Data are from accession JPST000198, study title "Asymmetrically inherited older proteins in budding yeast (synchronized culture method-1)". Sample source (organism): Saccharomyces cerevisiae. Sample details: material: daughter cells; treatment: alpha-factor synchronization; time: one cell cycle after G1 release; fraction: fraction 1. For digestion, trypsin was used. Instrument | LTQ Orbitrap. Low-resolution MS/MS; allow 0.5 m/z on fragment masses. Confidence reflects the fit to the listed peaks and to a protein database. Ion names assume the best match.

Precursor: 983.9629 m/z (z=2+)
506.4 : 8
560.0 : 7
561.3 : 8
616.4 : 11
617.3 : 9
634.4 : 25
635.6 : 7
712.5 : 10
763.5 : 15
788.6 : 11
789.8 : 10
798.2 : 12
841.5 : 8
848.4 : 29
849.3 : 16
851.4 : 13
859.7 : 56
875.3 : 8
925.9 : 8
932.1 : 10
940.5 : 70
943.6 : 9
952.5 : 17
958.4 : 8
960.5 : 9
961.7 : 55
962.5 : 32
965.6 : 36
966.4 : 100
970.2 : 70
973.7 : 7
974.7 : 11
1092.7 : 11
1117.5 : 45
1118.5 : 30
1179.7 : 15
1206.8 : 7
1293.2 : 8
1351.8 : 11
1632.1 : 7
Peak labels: y11 (1179.7), y13 (1351.8), b7 (788.6), b5 (616.4), y10 (1092.7), a9 (960.5), b8 (875.3)
Call: DIEEEGDSIPLEQSTNGK[+6.0201], 45% or other, 55%
Observed mass: 1965.911 Da